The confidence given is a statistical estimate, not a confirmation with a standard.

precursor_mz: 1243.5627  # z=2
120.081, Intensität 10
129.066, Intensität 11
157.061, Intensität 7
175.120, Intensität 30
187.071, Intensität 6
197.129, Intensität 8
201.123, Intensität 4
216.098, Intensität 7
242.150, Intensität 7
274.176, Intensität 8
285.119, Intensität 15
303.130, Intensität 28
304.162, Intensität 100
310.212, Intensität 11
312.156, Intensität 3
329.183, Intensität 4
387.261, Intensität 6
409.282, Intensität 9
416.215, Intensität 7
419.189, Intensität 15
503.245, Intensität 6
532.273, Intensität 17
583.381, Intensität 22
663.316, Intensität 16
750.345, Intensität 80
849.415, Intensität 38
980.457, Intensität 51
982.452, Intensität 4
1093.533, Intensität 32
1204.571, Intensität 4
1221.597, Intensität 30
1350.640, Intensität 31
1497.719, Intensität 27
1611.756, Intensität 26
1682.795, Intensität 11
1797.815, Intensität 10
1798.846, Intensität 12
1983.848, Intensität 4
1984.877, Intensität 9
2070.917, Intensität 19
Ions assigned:
ion	m/z
immonium F	120.081
b2-H2O	157.061
y1	175.120
GE internal	187.071
LS internal	201.123
SQ internal	216.098
QL internal	242.150
b3-H2O	285.119
b3	303.130
y2	304.162
SQL internal	329.183
b4	416.215
y3	419.189
b5	503.245
y4	532.273
y5	663.316
y6	750.345
y7	849.415
y8	980.457
y9	1093.533
y10-NH3	1204.571
y10	1221.597
y11	1350.640
y12	1497.719
y13	1611.756
y14	1682.795
y15	1797.815
y18	2070.917
Peptide candidates:
1. SSQLSGEDANFEQLMVSMLDER: 99%
PTMs: none | Precursor mass error: +0.3 ppm | Intensity explained: 86% | Bond coverage: 18 of 21 | Residues whose order the peaks leave open: S1-Q3, G6-E7

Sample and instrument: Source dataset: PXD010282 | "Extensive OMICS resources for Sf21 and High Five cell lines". The study's record names Spodoptera frugiperda and Trichoplusia ni. Experimental condition: strain: Sf21; material: cells; extract: tryptic peptides, high pH reversed-phase prefractionated; method: MaxQuant Andromeda peak list, HCD FTMS. Proteolysis was carried out with trypsin. Processing: isotope clusters collapsed and converted to charge 1; other peaks left as measured.